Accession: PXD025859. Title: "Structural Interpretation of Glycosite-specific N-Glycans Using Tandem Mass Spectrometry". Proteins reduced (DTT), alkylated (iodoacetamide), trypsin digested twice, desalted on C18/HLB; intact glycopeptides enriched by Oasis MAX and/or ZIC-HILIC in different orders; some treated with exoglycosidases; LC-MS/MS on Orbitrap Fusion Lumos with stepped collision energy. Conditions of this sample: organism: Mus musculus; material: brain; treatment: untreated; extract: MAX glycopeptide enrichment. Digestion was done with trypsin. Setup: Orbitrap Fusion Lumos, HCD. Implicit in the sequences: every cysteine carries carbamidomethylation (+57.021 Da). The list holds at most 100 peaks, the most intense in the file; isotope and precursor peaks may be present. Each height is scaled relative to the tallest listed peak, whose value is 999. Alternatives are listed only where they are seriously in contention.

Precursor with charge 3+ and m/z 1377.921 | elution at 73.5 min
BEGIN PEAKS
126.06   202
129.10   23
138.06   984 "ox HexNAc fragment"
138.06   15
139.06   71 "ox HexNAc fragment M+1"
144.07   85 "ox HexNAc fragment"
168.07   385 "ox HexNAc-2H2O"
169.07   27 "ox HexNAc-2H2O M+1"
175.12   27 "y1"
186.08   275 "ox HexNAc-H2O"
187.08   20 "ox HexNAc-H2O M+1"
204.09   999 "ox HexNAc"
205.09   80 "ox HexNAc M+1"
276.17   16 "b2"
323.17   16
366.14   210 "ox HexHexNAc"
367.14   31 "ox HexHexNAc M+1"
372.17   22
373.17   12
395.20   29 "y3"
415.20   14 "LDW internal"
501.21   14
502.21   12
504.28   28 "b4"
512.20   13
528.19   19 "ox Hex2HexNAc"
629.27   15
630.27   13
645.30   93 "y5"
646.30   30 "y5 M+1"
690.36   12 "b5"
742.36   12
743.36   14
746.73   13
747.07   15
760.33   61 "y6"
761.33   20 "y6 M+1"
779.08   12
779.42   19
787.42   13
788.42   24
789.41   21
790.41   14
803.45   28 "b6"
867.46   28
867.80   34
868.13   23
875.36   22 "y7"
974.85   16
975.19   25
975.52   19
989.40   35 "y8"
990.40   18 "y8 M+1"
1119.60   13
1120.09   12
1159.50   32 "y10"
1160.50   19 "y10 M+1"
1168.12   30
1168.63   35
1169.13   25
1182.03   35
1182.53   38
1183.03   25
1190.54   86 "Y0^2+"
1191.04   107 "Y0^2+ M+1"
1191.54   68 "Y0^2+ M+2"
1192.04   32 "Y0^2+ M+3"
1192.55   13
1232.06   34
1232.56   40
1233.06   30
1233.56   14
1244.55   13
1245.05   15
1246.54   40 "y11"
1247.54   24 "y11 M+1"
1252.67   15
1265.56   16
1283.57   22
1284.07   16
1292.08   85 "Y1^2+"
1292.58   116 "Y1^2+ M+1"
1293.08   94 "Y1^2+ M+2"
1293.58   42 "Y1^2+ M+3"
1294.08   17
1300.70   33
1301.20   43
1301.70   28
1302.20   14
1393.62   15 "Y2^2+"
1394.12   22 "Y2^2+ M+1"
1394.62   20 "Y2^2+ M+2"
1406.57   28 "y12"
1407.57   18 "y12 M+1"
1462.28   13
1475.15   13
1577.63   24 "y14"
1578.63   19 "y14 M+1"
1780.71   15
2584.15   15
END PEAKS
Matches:
  FKLDWLGNCSGLNDDSYGYR plus an N-glycan near 1752 Da; its composition is open (confidence 90%)